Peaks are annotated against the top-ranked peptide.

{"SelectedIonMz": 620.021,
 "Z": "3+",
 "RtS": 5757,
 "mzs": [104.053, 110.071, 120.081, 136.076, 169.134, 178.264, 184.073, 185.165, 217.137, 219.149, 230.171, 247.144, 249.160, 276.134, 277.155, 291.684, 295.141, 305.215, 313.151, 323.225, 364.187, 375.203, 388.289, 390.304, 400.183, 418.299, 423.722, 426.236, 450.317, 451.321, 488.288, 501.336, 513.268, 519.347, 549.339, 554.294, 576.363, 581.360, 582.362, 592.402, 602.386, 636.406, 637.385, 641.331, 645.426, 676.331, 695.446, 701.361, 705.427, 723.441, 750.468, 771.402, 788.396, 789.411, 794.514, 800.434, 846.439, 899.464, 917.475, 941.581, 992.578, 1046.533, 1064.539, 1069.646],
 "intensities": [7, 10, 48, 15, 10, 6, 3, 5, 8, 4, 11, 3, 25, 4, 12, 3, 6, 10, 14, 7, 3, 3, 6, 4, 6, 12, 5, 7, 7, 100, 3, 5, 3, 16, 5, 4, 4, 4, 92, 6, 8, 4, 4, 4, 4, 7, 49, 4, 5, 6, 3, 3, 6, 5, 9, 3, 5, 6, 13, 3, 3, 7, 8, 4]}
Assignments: 451.321 y1 +K(+304.21), 582.362 y2 +M, 291.684 y2++, 695.446 y3 +L, 794.514 y4 +V, 941.581 y5 +F, 1069.646 y7 +GA, 277.155 b2 +LY, 364.187 b3 +S, 676.331 b6 +PSQ, 789.411 b7 +I, 846.439 b8 +G, 917.475 b9 +A, 1064.539 b10 +F, 771.402 b7-H2O, 899.464 b9-H2O, 1046.533 b10-H2O, 249.160 a2, 219.149 int(FV-CO), 247.144 int(FV), 276.134 int(GAF), 295.141 int(PSQ-H2O), 313.151 int(PSQ), 375.203 int(GAFV), 400.183 int(SPSQ), 426.236 int(PSQI), 554.294 int(PSQIGA), 104.053 immonium M, 120.081 immonium F, 136.076 immonium Y, 305.215 cleaved tag
Best hit: LYSPSQIGAFVLMK(+304.21)
Reliability: high, 99%
PTMs: a TMTpro tag on K14 | Molecular formula: C81[13C]7H141N17[15N]2O22S | Backbone bonds with an ion: 10 of 13 | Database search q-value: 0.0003 | Protein match: Stress-70 protein, mitochondrial (Hspa9, P38647) | Neutral mass: 1857.041 Da | Order not fixed by the main ion series: L1-Y2, P4-Q6

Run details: Organism(s): Mus musculus. Conditions of this sample: material: heart. Enzymatic digestion was performed using trypsin. Fragmentation was carried out by HCD, with Orbitrap Fusion Lumos as the instrument.